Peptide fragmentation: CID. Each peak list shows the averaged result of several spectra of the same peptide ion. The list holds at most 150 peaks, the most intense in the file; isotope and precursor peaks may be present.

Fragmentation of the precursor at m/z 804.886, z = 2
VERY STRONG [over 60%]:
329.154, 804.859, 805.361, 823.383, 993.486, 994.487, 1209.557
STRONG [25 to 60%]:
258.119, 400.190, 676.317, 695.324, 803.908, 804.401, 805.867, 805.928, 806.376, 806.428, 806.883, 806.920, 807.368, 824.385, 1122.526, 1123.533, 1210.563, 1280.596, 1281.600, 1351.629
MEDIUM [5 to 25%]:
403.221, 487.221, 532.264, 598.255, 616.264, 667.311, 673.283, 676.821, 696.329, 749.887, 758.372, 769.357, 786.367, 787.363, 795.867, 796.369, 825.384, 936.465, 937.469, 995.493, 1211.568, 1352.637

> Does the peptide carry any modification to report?
Negative.

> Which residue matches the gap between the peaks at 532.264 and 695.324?
The spacing of 163.060 matches tyrosine (Y), whose residue mass is 163.063.

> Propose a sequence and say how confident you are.
AWAASEGIQYEDLR (prob. 99%)

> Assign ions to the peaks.
993.486  y8
823.383  y6
1209.557  y10
329.154  b3
994.487  y8 13C
695.324  y5
824.385  y6 13C
1210.563  y10 13C
1280.596  y11
1122.526  y9
258.119  b2
400.190  b4
1281.600  y11 13C
1351.629  y12
676.317  y12++
1123.533  y9 13C
1352.637  y12 13C
696.329  y5 13C
769.357  y13++
936.465  y7
673.283  b7
532.264  y4
786.367  b8
598.255  b6-H2O
995.493  y8 13C2
795.867  precursor-H2O++
616.264  b6
1211.568  y10 13C2
787.363  b8 13C
937.469  y7 13C
796.369  precursor-H2O++ 13C
825.384  y6 13C2
676.821  y12++ 13C
487.221  b5
758.372  a8
667.311  y12-H2O++
403.221  y3

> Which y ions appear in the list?
y3, y4, y5, y6, y7, y8, y9, y10, y11, y12 and y13.

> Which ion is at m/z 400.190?
The peak at m/z 400.190 belongs to b4, i.e. the first 4 residues (AWAA), charge 1+.

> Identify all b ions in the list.
b2, b3, b4, b5, b6, b7 and b8.